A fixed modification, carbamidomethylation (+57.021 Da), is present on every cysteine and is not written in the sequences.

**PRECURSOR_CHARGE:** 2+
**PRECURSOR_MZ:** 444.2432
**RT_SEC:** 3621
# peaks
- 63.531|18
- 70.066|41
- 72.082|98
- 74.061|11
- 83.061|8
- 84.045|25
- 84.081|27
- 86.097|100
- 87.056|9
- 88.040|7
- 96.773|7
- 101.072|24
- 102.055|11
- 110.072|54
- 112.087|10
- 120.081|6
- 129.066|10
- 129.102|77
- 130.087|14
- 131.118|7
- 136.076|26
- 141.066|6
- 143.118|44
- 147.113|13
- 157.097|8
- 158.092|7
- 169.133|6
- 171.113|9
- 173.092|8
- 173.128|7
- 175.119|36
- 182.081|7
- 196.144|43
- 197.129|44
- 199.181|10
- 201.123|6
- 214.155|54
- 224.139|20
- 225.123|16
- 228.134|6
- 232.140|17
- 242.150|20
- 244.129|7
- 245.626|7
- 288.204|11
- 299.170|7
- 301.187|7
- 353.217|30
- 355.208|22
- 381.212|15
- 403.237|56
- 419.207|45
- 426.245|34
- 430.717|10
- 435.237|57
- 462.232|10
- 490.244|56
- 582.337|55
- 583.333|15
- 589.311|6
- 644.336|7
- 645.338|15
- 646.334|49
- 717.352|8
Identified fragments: y1 +R at 175.119, y3 +PM(ox) at 419.207, y4 +A at 490.244, y4^2+ at 245.626, y5 +V at 589.311, y6 +G at 646.334, b2 +QL at 242.150, b3 +G at 299.170, y1-NH3 at 158.092, y3-CH4SO at 355.208, y4-CH4SO at 426.245, y6-CH4SO at 582.337, b2-H2O at 224.139, b2-NH3 at 225.123, b4-NH3 at 381.212, a1 at 101.072, a2 at 214.155, p-H2O^2+ at 435.237, internal-GV-CO at 129.102, internal-LG-CO at 143.118, internal-GV at 157.097, internal-LG at 171.113, internal-GVA at 228.134, Imm-P at 70.066, Imm-V at 72.082, Imm-Q-NH3 at 84.045, Imm-L/I at 86.097, Imm-R-NH3 at 112.087
Proposed sequence: QLGVAPM(ox)R - 0.95
Modifications: oxidation on M7
Molecular formula: C37H66N12O11S
Error: +2.7 ppm
Share of listed intensity explained: 63%
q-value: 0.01
Neutral mass: 886.472 Da

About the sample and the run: Experimental condition: organism: Synechococcus; treatment: cyanophage infection. Digestion: trypsin. Peptides were fragmented with HCD and the spectra were recorded on Q Exactive.